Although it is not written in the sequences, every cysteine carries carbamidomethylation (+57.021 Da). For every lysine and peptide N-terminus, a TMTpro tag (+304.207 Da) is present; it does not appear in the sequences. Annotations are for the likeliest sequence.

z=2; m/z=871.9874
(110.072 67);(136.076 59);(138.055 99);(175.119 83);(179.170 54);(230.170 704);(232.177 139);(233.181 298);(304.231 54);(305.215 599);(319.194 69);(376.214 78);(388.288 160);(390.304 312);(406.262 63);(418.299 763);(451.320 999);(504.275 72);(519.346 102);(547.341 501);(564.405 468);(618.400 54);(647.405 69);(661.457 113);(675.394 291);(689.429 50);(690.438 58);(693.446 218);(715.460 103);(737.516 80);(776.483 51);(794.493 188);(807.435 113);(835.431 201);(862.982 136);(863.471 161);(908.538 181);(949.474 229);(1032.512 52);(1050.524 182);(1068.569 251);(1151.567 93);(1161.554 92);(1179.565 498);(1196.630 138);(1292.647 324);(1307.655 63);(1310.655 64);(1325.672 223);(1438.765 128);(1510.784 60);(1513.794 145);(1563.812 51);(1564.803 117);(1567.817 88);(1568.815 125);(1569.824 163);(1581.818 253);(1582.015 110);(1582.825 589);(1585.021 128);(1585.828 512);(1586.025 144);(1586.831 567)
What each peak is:
m/z 451.320: y1
m/z 564.405: y2
m/z 693.446: y3
m/z 794.493: y4
m/z 908.538: y5
m/z 1068.569: y6
m/z 1196.630: y7
m/z 1325.672: y8
m/z 418.299: b1
m/z 547.341: b2
m/z 675.394: b3
m/z 835.431: b4
m/z 949.474: b5
m/z 1050.524: b6
m/z 1179.565: b7
m/z 1292.647: b8
m/z 776.483: y4-18
m/z 1307.655: y8-18
m/z 1032.512: b6-18
m/z 1161.554: b7-18
m/z 390.304: a1
m/z 519.346: a2
m/z 647.405: a3
m/z 807.435: a4
m/z 1151.567: a7
m/z 862.982: parent-18^2+
m/z 863.471: parent-17^2+
m/z 305.215: tag ion
Suggested sequence: LEQCNTELK
Confidence: 99%
Chemical formula: C62[13C]14H129N15[15N]4O24S; Error: +4.2 ppm; Bonds covered: 8 of 8; Protein: Structural maintenance of chromosomes protein 3 (SMC3, Q9UQE7); Location: 969-977; Species: Homo sapiens; Neutral mass: 1741.960 Da

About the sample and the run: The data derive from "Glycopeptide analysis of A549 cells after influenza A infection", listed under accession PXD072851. Sample details: organism: Homo sapiens; influenza A virus; strain: A549; material: cells; fraction: F14. The proteins underwent trypsin digestion. The method of fragmentation was HCD.